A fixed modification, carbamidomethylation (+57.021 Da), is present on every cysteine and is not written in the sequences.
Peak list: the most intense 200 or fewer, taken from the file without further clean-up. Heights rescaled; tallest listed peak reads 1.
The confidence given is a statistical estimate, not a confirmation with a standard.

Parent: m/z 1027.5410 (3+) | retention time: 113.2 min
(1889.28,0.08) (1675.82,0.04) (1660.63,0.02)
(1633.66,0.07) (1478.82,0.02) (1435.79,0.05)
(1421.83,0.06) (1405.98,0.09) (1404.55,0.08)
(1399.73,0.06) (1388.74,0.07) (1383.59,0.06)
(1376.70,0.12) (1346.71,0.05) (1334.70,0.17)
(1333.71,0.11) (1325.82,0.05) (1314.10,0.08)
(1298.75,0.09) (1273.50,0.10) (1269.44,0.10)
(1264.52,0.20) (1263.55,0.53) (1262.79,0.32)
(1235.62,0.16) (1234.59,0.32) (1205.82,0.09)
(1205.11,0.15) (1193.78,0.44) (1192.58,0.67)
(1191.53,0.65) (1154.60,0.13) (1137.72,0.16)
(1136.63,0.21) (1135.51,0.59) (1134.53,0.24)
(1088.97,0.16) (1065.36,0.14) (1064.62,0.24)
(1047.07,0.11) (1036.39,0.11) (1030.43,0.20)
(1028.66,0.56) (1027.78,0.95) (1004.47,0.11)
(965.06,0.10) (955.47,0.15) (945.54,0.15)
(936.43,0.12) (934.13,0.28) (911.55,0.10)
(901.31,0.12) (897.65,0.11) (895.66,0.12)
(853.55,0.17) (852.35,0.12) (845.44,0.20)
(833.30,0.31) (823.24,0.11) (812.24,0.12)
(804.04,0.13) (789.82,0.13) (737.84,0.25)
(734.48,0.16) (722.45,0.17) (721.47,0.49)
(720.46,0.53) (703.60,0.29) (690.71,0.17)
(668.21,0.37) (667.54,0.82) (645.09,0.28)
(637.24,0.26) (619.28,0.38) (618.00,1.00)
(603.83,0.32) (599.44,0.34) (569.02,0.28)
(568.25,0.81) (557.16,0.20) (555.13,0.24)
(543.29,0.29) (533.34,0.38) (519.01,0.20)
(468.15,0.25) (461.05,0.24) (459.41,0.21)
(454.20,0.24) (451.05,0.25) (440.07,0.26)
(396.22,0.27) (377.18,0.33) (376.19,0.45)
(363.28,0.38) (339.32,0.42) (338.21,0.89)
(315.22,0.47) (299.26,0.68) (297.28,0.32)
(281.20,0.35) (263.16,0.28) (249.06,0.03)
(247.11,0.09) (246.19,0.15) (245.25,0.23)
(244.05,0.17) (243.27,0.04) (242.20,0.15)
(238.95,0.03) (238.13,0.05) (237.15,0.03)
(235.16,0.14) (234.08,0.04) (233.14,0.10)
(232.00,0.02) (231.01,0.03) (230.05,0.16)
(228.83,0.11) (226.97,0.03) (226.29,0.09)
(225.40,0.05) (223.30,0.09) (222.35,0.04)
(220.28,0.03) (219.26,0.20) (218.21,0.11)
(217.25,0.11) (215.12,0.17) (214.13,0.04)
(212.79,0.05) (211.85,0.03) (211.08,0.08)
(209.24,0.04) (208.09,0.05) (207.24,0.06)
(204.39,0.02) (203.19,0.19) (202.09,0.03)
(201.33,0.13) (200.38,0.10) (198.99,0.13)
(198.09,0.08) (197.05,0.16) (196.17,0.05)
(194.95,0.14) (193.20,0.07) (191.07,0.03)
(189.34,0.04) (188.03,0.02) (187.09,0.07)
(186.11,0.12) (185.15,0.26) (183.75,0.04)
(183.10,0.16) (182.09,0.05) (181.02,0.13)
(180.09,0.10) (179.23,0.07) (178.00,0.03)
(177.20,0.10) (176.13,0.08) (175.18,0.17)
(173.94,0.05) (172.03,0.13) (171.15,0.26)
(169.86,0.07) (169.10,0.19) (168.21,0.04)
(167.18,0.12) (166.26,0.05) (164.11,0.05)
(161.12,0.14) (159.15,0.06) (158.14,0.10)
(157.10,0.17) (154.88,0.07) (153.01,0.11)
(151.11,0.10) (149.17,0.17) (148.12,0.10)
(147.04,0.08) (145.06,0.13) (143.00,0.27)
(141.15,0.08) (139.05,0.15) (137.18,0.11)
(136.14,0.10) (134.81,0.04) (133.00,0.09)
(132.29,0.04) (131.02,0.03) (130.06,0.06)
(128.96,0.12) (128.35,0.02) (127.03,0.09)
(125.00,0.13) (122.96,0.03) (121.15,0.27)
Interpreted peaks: immonium Y (136.14), y1 (175.18), a2 (214.13), b2 (242.20), y2 (338.21), b11^2 or y10^2 (568.25), b12^2 (618.00), b13^2 (667.54), y6 (720.46), y7 (833.30), b8-NH3 (845.44), b17^2 (853.55), b19^2 (945.54), y10 (1134.53), b11 (1135.51), b11 isotope (1136.63), y11 (1191.53), b12 (1234.59), b12 isotope (1235.62), b13 (1333.71), a14 (1376.70)
ID: LQLAHVAEAMAVVAAETIAGAETLPLGDYR, 0.90
Modifications: none | Molecular formula: C136H222N36O43S | Theoretical neutral mass: 3079.6012 Da | Explained intensity: 22% | Cleavages seen: 11 of 29

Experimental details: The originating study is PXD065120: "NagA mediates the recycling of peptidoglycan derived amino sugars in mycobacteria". This sample is of Mycolicibacterium smegmatis origin. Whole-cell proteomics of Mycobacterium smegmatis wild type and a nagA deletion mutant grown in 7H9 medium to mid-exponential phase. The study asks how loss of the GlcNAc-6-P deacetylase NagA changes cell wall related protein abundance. Experimental condition: material: whole cells; medium: Middlebrook 7H9; time: mid-exponential phase (OD600 0.8); genotype: nagA deletion mutant. Enzymatic digestion was performed using trypsin. Data were collected on Orbitrap Fusion. MS2 resolution: low (0.5 m/z tolerance).